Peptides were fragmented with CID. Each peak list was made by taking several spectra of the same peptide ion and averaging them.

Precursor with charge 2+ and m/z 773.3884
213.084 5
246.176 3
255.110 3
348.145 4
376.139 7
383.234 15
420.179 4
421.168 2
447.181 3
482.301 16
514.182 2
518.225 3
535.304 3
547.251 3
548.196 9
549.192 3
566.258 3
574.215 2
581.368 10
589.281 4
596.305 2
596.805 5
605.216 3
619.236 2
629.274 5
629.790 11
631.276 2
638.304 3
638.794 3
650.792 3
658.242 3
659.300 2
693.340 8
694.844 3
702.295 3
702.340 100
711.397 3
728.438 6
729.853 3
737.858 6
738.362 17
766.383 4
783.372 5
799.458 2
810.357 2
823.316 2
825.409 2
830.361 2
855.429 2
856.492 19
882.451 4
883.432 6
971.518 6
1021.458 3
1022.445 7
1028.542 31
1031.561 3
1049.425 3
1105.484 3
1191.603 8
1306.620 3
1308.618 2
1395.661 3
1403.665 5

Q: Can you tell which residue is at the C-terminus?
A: Lysine [K].

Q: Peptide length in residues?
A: Its length is 15 residues.

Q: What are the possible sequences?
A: AAPDYGDGAFVVHVK - 99%

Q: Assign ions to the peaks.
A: y13++ = 702.340; y10 = 1028.542; y8 = 856.492; y4 = 482.301; y3 = 383.234; y5 = 581.368; internal PDYGD = 548.196; y11 = 1191.603; y13-H2O++ = 693.340; internal PDY = 376.139; y9 = 971.518; y6 = 728.438; y14++ = 737.858; y13 = 1403.665; internal PD = 213.084; b13++ = 650.792; y12 = 1306.620; internal PDYGDG = 605.216; y2 = 246.176; internal APDY = 447.181; internal PDYGD isotope = 549.192; y11++ = 596.305

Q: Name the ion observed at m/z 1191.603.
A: m/z 1191.603 is y11: the last 11 residues (YGDGAFVVHVK), charge 1+.

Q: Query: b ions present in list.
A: b13.

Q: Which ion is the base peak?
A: The peak at m/z 702.340 comes from y13++, that is, the last 13 residues (PDYGDGAFVVHVK), charge 2+.